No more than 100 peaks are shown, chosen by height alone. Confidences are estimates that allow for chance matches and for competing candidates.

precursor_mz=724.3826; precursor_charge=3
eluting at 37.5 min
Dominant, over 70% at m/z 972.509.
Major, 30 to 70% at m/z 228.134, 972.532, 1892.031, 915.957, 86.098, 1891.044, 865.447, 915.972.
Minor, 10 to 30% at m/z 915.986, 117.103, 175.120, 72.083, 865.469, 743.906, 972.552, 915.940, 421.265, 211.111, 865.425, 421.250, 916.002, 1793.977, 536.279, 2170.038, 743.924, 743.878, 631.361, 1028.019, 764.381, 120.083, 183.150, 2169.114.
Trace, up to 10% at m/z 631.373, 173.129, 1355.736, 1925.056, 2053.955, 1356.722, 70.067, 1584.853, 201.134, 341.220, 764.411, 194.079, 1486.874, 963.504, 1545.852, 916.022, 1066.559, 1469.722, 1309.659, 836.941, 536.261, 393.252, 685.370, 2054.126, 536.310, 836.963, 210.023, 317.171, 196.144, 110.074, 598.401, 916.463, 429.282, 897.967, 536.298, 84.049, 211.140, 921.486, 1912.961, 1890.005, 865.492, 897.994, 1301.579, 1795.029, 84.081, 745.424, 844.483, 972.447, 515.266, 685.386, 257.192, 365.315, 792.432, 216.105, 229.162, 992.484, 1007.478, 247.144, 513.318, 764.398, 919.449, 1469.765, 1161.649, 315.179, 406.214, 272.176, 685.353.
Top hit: VQLTGGEPLLRQDIDDFVR
How sure: high
Modified residues: none | Chemical formula: C95H155N27O31 | Theoretical neutral mass: 2170.1382 Da | Error: -5.6 ppm | Backbone bonds with an ion: 10 of 18 | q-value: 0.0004 | Source protein: Molybdenum cofactor biosynthesis protein MoaA (SGL43_02499, A0ABM9GVR7) | Residues: 73-91 | Organism: Streptomyces globisporus | Measured neutral mass: 2170.126 Da
Marked peaks: 70.067 Imm-P, 72.083 Imm-V, 86.098 Imm-L/I, 120.083 Imm-F, 175.120 y_1, 211.111 b_2-NH3, 228.134 b_2, 341.220 b_3, 421.250 y_3, 536.279 y_4, 685.353 b_7, 743.906 y_12++, 764.398 y_6, 836.941 y_14++, 865.447 y_15++, 915.972 y_16++, 963.504 y_17-H2O++, 972.509 y_17++, 1007.478 y_8, 1028.019 y_18-NH3++, 1469.765 y_12-NH3

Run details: The sample material stems from Streptomyces globisporus. Conditions of this sample: material: mycelium; setting: rhizosphere isolate of wild medicinal plants; medium: ISP-4 broth; time: 3 days growth; extract: intracellular proteins, tryptic digest. The peptides come from proteins digested with trypsin. The mass spectrometer was TripleTOF 5600.